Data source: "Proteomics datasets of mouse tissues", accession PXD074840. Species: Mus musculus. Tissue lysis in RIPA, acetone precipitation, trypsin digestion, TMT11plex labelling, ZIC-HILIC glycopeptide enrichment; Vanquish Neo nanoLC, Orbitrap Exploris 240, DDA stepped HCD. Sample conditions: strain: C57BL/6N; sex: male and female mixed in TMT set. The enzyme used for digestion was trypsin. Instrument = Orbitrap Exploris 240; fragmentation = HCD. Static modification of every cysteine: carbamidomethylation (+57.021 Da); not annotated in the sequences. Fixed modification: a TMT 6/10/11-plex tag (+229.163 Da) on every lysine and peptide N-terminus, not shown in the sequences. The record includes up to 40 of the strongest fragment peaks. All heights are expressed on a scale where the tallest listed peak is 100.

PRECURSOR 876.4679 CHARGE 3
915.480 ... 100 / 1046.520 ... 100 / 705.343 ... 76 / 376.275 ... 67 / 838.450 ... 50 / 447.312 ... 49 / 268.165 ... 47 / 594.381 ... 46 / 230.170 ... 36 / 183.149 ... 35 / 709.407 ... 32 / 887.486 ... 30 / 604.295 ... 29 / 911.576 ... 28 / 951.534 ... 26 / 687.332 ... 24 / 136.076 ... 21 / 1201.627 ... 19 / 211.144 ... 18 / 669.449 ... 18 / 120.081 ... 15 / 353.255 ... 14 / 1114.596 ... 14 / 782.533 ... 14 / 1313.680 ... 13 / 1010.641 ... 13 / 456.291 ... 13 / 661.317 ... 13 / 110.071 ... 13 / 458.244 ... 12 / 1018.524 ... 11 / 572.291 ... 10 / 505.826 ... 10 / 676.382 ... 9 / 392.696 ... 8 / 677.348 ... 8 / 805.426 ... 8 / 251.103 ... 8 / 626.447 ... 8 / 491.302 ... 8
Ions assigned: 376.275 y1 +K, 447.312 y2 +A, 594.381 y3 +F, 709.407 y4 +D, 838.450 y5 +E, 951.534 y6 +I, 1114.596 y7 +Y, 1201.627 y8 +S, 604.295 b4, 705.343 b5 +T, 915.480 b7 +PI, 1046.520 b8 +M, 1313.680 b11 +PLG, 687.332 b5-H2O, 677.348 a5, 887.486 a7, 1018.524 a8, 183.149 PI-CO internal, 211.144 PI internal, 251.103 SY internal, 268.165 PLG internal, 120.081 imm(F), 136.076 imm(Y), 230.170 intact tag
Shortlist:
  GMGETPIMPLGISYIEDFAK	99%
Monoisotopic mass: 2626.3792 Da | Error: +1.0 ppm | Bond coverage: 13 of 19 | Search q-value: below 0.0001 | Protein match: Solute carrier organic anion transporter family member 1A4 (Slco1a4, Q9EP96) | Protein's organism: Mus musculus | Observed mass: 2626.382 Da | Residues the ladder does not order: G1-E4, P6-I7, P9-G11